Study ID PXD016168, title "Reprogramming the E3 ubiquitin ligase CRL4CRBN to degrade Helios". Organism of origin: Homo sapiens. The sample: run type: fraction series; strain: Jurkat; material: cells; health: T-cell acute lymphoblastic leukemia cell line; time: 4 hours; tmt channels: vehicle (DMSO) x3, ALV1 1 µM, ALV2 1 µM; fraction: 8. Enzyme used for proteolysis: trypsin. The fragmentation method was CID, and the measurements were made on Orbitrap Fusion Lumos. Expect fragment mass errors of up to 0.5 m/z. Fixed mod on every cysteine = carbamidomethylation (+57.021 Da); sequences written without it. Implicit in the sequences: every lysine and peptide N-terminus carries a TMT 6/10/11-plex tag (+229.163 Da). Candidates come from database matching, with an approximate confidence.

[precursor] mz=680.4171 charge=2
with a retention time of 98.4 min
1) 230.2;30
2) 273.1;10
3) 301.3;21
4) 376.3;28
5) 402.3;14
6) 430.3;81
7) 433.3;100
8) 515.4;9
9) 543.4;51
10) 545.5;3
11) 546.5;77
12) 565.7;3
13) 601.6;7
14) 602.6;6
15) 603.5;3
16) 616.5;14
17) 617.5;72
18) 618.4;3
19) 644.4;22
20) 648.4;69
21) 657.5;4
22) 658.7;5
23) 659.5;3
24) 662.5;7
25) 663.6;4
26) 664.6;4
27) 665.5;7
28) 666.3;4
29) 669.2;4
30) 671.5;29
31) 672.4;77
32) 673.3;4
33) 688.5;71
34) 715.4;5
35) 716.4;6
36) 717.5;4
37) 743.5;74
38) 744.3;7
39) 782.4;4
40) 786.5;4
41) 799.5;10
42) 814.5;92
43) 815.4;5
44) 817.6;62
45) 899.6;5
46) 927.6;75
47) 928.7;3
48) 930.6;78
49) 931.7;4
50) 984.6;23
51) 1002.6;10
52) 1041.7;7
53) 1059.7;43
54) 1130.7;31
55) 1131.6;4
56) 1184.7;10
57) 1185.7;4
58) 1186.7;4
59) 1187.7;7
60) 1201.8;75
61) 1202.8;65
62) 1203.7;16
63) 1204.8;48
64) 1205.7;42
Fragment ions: y1 376.3 | y2 433.3 | y3 546.5 | y4 617.5 | y5 688.5 | y6 817.6 | y7 930.6 | y8 1059.7 | b1 301.3 | b2 430.3 | b3 543.4 | b4 672.4 | b5 743.5 | b6 814.5 | b7 927.6 | b8 984.6 | y6-H2O 799.5 | y8-H2O 1041.7 | a1 273.1 | a2 402.3 | a3 515.4 | a4 644.4 | a5 715.4 | a6 786.5 | a7 899.6 | y4 M+1 618.4 | b4 M+1 673.3 | b5 M+1 744.3 | b6 M+1 815.4 | b7 M+1 928.7 | y7 M+1 931.7
Top hit: AELEAALGK 0.99
Elemental formula: C55[13C]8H108N12[15N]2O18; Calculated mass: 1358.8175 Da; Error: +1.6 ppm; Bonds covered: 8 of 8; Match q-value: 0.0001; Residues whose order the peaks leave open: none